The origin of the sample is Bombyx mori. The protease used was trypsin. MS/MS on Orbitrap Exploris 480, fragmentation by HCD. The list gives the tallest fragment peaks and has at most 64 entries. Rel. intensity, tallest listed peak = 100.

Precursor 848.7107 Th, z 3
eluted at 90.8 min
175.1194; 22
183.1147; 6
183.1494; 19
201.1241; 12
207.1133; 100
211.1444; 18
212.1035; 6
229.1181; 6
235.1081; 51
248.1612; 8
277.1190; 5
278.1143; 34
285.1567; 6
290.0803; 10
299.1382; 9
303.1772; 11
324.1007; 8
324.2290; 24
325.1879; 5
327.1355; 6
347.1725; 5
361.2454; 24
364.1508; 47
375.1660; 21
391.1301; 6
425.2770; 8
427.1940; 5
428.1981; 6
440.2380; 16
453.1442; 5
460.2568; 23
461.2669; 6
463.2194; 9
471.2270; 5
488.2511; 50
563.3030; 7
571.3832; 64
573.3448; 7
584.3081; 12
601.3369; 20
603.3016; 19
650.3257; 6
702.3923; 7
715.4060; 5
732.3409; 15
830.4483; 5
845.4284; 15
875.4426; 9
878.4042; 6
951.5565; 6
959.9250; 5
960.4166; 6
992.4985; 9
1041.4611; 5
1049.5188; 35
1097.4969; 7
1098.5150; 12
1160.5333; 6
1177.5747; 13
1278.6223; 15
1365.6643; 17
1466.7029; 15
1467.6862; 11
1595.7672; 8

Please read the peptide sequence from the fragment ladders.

Precursor: m/z 848.7107; charge: 3+; neutral mass: 2543.110 Da.

y ions read from the C-terminal end; the starting point is water plus a proton (19.018):
y1 175.1194: +156.1016 = R
y2 303.1772: +128.0578 = Q
y3 440.2380: +137.0608 = H
y4 603.3016: +163.0636 = Y
y5 732.3409: +129.0393 = E
y6 845.4284: +113.0875 = L/I
y7 992.4985: +147.0701 = F
y8 1049.5188: +57.0203 = G
y9 1177.5747: +128.0559 = Q
y10 1278.6223: +101.0476 = T
y11 1365.6643: +87.0420 = S
y12 1466.7029: +101.0386 = T
From: last y ion; to: whole peptide (MH+); difference: 1077.41 = an unresolved gap

b-ion series, N-terminus onward, starting at 1.007 (a proton):
b2 235.1081: +234.1008 = a gap that could be A + Y, or F + S, or H + P
b3 364.1508: +129.0427 = E
b4 463.2194: +99.0686 = V

Across the two ladders, b 463.2194 to the complement of y 1466.7029: 615.20 = an unresolved gap

Result: {234.1008}EV{615.20}TSTQGFLEYHQR, incomplete where a mass is shown. L is written for L/I.

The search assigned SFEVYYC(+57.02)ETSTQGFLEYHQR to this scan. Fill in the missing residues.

SF accounts for the 234.1008 gap (calc. 234.100).
YYC(+57.02)E accounts for the 615.20 gap (calc. 615.200).
The whole peptide comes to 2543.106 Da, against 2543.110 measured.

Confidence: 0.99
Peak assignments:
* 175.1194 = y1
* 201.1241 = internal EV-CO
* 207.1133 = a2
* 229.1181 = internal EV
* 235.1081 = b2
* 277.1190 = internal FE
* 290.0803 = internal C(+57.02)E
* 299.1382 = internal YY-CO
* 303.1772 = y2
* 324.1007 = internal YC(+57.02)
* 327.1355 = internal YY
* 364.1508 = b3
* 391.1301 = internal C(+57.02)ET
* 440.2380 = y3
* 453.1442 = internal YC(+57.02)E
* 463.2194 = b4
* 603.3016 = y4
* 732.3409 = y5
* 845.4284 = y6
* 959.9250 = y15^2
* 992.4985 = y7
* 1041.4611 = y16^2
* 1049.5188 = y8
* 1177.5747 = y9
* 1278.6223 = y10
* 1365.6643 = y11
* 1466.7029 = y12